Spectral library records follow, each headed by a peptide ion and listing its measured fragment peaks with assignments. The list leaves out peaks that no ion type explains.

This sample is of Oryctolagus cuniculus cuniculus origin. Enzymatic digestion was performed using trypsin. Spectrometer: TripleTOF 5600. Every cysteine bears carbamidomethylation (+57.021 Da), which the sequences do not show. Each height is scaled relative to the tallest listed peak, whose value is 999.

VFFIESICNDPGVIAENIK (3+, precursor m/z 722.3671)
120.082 999 imm. F
129.102 270 y1-H2O
133.044 149 imm. C(cam)
147.114 137 y1
219.150 498 a2
247.145 694 b2
254.148 440 int(PGV)
260.199 137 y2
314.172 127 int(IAE)
315.132 284 int(AEN)
367.235 177 int(PGVI)
374.241 147 y3
394.213 221 b3
428.214 158 int(IAEN)
503.275 183 y4
574.321 459 y5
687.409 411 y6
705.362 135 b6-H2O
786.468 120 y7
843.495 227 y8
940.550 310 y9
Probability correct: 99%

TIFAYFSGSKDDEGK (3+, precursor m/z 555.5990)
120.081 658 imm. F
129.102 221 y1-H2O
130.086 41 y1-NH3
136.077 614 imm. Y
147.114 49 y1
187.144 999 a2
191.119 130 int(FA-CO)
197.129 53 b2-H2O
204.134 87 y2
207.114 162 int(AY-CO)
215.140 139 b2
219.113 104 int(FA)
235.109 107 int(AY)
311.139 51 int(YF)
315.165 100 y3-H2O
333.171 46 y3
382.177 82 int(FAY)
448.204 105 y4
563.236 132 y5
616.783 46 y11 2+
652.301 51 y12 2+
778.362 88 y7
835.373 175 y8
904.399 83 y9-H2O
922.410 348 y9
1069.479 79 y10
1232.545 68 y11
1450.656 62 y13
Probability correct: 99%

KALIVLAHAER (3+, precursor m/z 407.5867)
110.073 581 imm. H
157.132 95 int(AL-CO)
175.118 203 y1
181.108 134 int(AH-CO)
183.116 92 b2-NH3
185.129 342 int(AL)
185.163 121 int(IV-CO)
199.180 213 int(LI-CO)
209.103 428 int(AH)
213.161 172 int(IV)
227.176 265 int(LI)
296.194 77 b3-NH3
313.224 114 b3
322.187 274 int(LAH)
375.196 375 y3
398.223 108 y7 2+
401.912 107 precursor-NH3 3+
409.279 151 b4-NH3
495.233 220 y4-NH3
508.347 123 b5-NH3
511.310 90 y9 2+
512.254 151 y4
566.271 77 y5-NH3
583.294 999 y5
679.356 121 y6-NH3
696.370 821 y6
778.428 63 y7-NH3
795.447 958 y7
908.533 202 y8
1092.652 64 y10
Probability correct: 99%

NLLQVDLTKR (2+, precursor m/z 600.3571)
175.121 789 y1
200.139 999 a2
228.135 618 b2
303.212 229 y2
517.344 614 y4
632.370 362 y5
731.446 514 y6
859.485 481 y7
972.576 317 y8
Probability correct: 99%

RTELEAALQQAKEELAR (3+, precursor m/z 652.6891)
101.071 113 imm. Q
102.056 89 imm. E
175.119 165 y1
185.128 70 int(AL)
229.129 90 y2-NH3
242.151 70 int(LQ)
258.155 89 b2
328.162 77 int(QQA)
369.181 77 b3-H2O
370.174 109 b3-NH3
387.197 147 b3
488.282 202 y4
500.280 130 b4
584.322 77 y10-H2O 2+
601.331 178 a5
612.296 77 b5-NH3
617.324 191 y5
629.318 333 b5
700.367 662 b6
743.403 400 a7
754.383 117 b7-NH3
771.408 999 b7
816.450 236 y7
884.488 355 b8
927.487 97 y8-NH3
944.518 168 y8
1055.552 89 y9-NH3
1072.579 124 y9
Probability correct: 99%